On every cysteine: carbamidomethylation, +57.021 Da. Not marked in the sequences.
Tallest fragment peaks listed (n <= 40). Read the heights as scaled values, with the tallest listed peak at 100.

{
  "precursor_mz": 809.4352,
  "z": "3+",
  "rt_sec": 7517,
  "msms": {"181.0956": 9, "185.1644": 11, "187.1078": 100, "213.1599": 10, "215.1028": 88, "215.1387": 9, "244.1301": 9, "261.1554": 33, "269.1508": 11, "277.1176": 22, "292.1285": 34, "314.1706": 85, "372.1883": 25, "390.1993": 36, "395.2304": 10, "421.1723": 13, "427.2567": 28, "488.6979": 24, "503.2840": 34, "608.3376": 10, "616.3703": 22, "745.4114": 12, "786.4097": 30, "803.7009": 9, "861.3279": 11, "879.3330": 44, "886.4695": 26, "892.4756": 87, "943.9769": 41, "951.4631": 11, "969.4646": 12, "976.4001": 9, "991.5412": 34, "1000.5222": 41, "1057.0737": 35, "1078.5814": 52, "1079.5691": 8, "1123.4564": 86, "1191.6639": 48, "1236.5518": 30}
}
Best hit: DVVLLDVTPLSLGIETMGGVFTK and a sodium ion in place of a proton (+21.982 Da), position not fixed by the fragments
P(correct): 40%
Precursor neutral mass: 2425.284 Da
Fragment matches: 187.1078 a2 | 215.1028 b2 | 314.1706 b3 | 395.2304 y3 | 427.2567 b4 | 608.3376 y6 | 786.4097 y15++ | 886.4695 y17++ | 943.9769 y18++ | 1000.5222 y19++ | 1057.0737 y20++

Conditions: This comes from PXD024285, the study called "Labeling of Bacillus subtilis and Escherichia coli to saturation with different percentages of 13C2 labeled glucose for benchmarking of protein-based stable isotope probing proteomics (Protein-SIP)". Organisms in this study: Escherichia coli and Bacillus subtilis subsp. subtilis 6051-HGW. Digestion: trypsin. Tandem mass spectra were obtained on Q Exactive Plus by means of HCD fragmentation.